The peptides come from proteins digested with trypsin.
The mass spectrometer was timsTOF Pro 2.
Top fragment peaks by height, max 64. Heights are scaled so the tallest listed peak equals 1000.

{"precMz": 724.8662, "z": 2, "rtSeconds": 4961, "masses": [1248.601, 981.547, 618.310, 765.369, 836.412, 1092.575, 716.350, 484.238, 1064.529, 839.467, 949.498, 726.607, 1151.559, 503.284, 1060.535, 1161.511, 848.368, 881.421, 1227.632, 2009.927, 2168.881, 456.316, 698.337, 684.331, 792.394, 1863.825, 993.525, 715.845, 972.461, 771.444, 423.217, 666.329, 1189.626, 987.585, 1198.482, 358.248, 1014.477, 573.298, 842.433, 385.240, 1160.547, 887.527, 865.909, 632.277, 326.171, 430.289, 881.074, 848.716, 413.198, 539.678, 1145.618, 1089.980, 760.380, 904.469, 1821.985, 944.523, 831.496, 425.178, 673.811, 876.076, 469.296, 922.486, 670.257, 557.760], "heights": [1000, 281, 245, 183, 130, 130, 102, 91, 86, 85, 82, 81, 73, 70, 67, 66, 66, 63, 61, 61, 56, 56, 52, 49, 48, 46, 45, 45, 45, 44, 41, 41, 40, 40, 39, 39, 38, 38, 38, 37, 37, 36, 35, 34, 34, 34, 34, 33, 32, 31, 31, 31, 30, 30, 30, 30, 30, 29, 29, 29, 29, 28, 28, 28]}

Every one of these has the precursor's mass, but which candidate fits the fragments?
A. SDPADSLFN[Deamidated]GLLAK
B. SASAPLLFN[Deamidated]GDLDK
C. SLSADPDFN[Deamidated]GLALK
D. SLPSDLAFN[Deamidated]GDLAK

D

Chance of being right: 99%
Assigned peaks: 1248.60 = y12; 618.31 = y6; 765.37 = y7; 836.41 = y8; 716.35 = precursor-17^2; 484.24 = internal PSDLA; 1064.53 = y10; 949.50 = y9; 1151.56 = y11; 503.28 = y5